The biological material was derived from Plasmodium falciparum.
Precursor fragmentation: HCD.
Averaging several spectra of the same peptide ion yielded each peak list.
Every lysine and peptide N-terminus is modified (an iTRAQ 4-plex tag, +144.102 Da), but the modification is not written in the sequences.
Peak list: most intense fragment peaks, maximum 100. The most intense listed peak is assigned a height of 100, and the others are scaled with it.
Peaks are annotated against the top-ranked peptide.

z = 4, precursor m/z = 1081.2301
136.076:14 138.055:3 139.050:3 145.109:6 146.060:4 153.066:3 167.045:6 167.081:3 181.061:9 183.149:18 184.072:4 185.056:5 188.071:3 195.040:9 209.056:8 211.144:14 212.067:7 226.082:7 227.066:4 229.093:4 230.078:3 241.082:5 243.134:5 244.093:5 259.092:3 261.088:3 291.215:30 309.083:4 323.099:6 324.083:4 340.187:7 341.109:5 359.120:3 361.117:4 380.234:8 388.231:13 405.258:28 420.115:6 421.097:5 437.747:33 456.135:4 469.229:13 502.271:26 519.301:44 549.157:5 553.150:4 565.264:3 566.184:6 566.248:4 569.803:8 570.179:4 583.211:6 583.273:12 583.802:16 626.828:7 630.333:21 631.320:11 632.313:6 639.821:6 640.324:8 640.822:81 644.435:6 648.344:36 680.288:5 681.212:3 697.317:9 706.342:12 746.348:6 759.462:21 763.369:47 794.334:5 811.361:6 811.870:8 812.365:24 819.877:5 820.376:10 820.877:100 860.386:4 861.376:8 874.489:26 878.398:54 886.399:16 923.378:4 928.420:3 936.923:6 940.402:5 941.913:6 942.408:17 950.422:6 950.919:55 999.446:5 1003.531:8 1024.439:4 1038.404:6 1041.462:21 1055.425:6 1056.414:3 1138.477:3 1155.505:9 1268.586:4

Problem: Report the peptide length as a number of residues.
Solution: A total of 32 residues.

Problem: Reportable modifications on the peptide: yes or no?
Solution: No modification to report.

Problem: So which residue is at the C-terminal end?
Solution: The residue is lysine (K).

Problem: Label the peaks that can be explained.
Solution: y1 = 291.215 | y2 = 405.258 | y3 = 519.301 | y4 = 648.344 | y5 = 763.369 | y6 = 878.398 | y7 = 1041.462 | y8 = 1155.505 | y9 = 1268.586 | b3 = 644.435 | b4 = 759.462 | b4++ = 380.234 | b5 = 874.489 | b5++ = 437.747 | b6 = 1003.531 | b6++ = 502.271 | b7++ = 583.802 | b8++ = 640.822 | b9++ = 706.342 | b11++ = 820.877 | b12++ = 886.399 | b13++ = 950.919 | b14++ = 999.446 | y2-NH3 = 388.231 | y4-H2O = 630.333 | y4-NH3 = 631.320 | y5-NH3 = 746.348 | y6-H2O = 860.386 | y6-NH3 = 861.376 | y7-NH3 = 1024.439 | y8-NH3 = 1138.477 | b8-NH3++ = 632.313 | b11-H2O++ = 811.870 | b11-NH3++ = 812.365 | b13-H2O++ = 941.913 | b13-NH3++ = 942.408 | int. PL-CO = 183.149 | int. PL = 211.144 | int. EN-H2O = 226.082 | int. NN = 229.093 | int. ND = 230.078 | int. EE-H2O = 241.082 | int. LE = 243.134 | int. EN = 244.093 | int. EE = 259.092 | int. ME = 261.088 | int. EPL = 340.187 | int. NED-H2O = 341.109 | int. NED = 359.120 | int. MND = 361.117 | int. EPLE = 469.229 | int. PLEEN = 583.273 | int. PLEENN = 697.317 | immonium Y = 136.076 | cleaved tag = 145.109

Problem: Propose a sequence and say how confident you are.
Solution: INKDDEYNMNDMEPLEENNNEDVLNYDDENNK
Reliability: confident
Could also be: -

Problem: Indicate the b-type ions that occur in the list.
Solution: b3, b4, b5, b6, b7, b8, b9, b11, b12, b13 and b14.